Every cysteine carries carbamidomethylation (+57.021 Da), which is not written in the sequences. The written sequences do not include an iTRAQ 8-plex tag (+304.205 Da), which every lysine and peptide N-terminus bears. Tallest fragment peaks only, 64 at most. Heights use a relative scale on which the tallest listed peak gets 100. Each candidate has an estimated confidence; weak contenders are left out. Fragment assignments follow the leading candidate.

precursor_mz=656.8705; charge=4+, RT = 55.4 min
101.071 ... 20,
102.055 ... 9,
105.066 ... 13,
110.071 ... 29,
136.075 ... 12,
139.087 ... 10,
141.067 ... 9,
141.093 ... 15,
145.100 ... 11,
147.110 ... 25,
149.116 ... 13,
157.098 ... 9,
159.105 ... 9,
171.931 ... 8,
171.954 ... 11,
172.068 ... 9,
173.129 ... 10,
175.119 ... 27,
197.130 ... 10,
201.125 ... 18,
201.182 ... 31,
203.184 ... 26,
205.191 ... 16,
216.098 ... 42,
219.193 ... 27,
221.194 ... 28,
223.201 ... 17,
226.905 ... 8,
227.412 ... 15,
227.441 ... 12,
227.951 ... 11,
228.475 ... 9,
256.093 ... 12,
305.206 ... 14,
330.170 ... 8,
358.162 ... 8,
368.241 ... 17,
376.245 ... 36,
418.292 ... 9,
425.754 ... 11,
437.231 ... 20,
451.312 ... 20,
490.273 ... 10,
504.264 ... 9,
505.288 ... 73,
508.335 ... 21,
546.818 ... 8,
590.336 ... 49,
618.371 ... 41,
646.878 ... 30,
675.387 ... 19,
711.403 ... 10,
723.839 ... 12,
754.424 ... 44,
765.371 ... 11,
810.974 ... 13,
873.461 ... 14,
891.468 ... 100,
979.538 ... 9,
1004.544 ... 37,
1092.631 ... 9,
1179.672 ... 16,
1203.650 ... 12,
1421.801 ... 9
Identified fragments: 891.468 -> b6, 505.288 -> b2, 590.336 -> y7(2+), 754.424 -> y10(2+), 216.098 -> int(SQ), 618.371 -> b3, 1004.544 -> b7, 376.245 -> b1, 646.878 -> y8(2+), 175.119 -> y1, 101.071 -> immonium Q, 675.387 -> b4, 368.241 -> y3(2+), 1179.672 -> y7, 873.461 -> b6-18, 810.974 -> y11(2+), 425.754 -> y4(2+), 490.273 -> y5(2+), 1092.631 -> y6, 979.538 -> y5, 102.055 -> immonium E, 546.818 -> y6(2+), 358.162 -> int(LED)
Best hit: AELGTDLLSQLSLEDQKR
ID confidence: 99%
Mods: only the fixed ones
Molecular formula: C99[13C]14H194N30[15N]2O38
Calculated monoisotopic mass: 2623.4642 Da
Explained intensity: 52%
Bond coverage: 14 of 17
Stretches of unproven order: T5-D6, S9-Q10, Q16-K17

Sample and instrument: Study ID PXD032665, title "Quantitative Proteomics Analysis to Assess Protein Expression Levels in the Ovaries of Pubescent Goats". Derived from Capra hircus. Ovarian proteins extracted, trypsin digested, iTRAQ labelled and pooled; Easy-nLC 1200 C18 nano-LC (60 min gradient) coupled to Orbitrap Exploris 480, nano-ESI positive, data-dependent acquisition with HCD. The sample: strain: Anhui white goat; material: ovary; itraq mix: prepubertal and pubertal ovaries. The proteins had been digested by trypsin.